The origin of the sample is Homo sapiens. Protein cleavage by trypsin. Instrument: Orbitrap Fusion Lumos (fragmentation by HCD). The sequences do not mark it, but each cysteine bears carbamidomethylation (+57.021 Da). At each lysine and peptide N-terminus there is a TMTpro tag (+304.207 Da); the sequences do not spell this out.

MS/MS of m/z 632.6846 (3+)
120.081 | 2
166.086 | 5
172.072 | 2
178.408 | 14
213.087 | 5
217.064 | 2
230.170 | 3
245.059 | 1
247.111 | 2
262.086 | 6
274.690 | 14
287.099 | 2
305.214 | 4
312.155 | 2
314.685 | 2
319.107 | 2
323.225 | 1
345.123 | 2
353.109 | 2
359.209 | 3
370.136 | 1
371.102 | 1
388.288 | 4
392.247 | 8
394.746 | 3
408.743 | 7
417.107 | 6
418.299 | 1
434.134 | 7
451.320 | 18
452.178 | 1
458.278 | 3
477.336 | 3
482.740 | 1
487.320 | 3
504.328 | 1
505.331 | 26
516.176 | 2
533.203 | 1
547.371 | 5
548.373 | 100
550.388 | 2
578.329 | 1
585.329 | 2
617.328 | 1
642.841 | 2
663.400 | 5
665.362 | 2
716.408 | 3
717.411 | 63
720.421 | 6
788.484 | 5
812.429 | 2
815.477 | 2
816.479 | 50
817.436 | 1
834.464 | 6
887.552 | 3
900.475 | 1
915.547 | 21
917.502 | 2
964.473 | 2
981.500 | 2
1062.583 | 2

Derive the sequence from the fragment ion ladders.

A neutral mass of 1895.032 Da follows from the precursor at m/z 632.6846 with charge 3+.

Take water plus a proton (19.018) as the start and read the y series from the C-terminus:
y1 451.320: +432.302 = K(+304.21)
y2 548.373: +97.053 = P
y3 663.400: +115.027 = D
y4 720.421: +57.021 = G
y5 834.464: +114.043 = N
y6 981.500: +147.036 = M(+15.99)
Taking the last y ion from MH+ leaves 914.54 = a gap, left open

b series from the N-terminal end, starting value H+ (1.007):
b1 392.247: +391.240 = S with the terminal +304.21
b2 505.331: +113.084 = L/I
b4 717.411: +212.080 = a gap (could be D + P, in either order)
b5 816.479: +99.068 = V
b6 915.547: +99.068 = V
b7 1062.583: +147.036 = M(+15.99)

What the steps support is SL[212.080]VVM(ox)NGDPK; they leave the rest open. L stands for leucine or isoleucine, which have the same mass.

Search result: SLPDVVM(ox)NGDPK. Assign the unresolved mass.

PD weighs 212.080, for the gap of 212.080.
Its calculated mass is 1895.032 Da, and the precursor gives 1895.032.

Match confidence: 99%
Annotated peaks: 172.072 int NG, 213.087 int PD, 247.111 int VM(ox), 262.086 int M(ox)N, 274.690 y2++, 287.099 int NGD, 305.214 cleaved tag, 312.155 int PDV, 319.107 int M(ox)NG, 392.247 b1+, 434.134 int M(ox)NGD, 451.320 y1+, 477.336 a2+, 482.740 y6-NH3++, 487.320 b2-H2O+, 505.331 b2+, 548.373 y2+, 663.400 y3+, 717.411 b4+, 720.421 y4+, 788.484 a5+, 816.479 b5+, 817.436 y5-NH3+, 834.464 y5+, 887.552 a6+, 915.547 b6+, 917.502 y6-CH4SO+, 964.473 y6-NH3+, 981.500 y6+, 1062.583 b7+